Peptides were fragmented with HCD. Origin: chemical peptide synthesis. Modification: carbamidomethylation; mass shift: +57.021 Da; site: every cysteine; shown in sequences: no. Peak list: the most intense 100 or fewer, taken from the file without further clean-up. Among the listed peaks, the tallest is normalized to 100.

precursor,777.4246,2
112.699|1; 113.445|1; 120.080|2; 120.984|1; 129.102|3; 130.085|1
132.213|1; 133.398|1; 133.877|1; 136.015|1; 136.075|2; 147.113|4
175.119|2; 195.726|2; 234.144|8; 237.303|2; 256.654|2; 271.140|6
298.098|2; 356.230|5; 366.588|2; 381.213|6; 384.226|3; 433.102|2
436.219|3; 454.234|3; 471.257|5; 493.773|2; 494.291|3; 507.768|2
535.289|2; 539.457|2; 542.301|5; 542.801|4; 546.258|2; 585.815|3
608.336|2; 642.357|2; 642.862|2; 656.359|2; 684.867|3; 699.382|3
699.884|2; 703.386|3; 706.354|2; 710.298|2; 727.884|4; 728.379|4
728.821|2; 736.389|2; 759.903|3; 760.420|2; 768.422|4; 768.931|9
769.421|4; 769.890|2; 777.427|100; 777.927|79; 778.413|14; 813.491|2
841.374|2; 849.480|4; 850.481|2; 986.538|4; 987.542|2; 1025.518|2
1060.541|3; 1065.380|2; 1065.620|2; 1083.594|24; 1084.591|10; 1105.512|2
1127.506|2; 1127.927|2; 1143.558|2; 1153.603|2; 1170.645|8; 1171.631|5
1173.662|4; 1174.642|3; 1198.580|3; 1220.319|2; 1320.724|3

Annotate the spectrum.
120.080	imm. F
129.102	a(2)
130.085	y(1)-NH3
147.113	y(1)
234.144	y(2)
271.140	b(3)
356.230	a(4)
381.213	y(3)
384.226	b(4)
454.234	b(5)-NH3
471.257	b(5)
493.773	y(8)²⁺
494.291	y(4)
542.301	y(9)²⁺
542.801	y(9)²⁺ iso1
585.815	y(10)²⁺
608.336	y(5)
642.357	y(11)²⁺
642.862	y(11)²⁺ iso1
699.382	y(12)²⁺
699.884	y(12)²⁺ iso1
703.386	internal PHLQNI
727.884	y(13)²⁺
728.379	y(13)²⁺ iso1
736.389	y(6)
768.422	p-H2O²⁺
777.427	p²⁺
777.927	p²⁺ iso1
849.480	y(7)
850.481	y(7) iso1
986.538	y(8)
987.542	y(8) iso1
1060.541	b(10)
1083.594	y(9)
1084.591	y(9) iso1
1153.603	y(10)-NH3
1170.645	y(10)
1320.724	b(12)

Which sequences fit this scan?
VGNLSPHLQNIFSK 0.99

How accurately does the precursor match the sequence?
Since the calculated m/z is 777.4254, the error works out to -1.0 ppm.

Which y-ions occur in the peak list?
y1, y2, y3, y4, y5, y6, y7, y8, y9, y10, y11, y12 and y13.

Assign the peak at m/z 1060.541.
m/z: 1060.541 | Ion: b(10) | Description: the first 10 residues (VGNLSPHLQN), charge 1+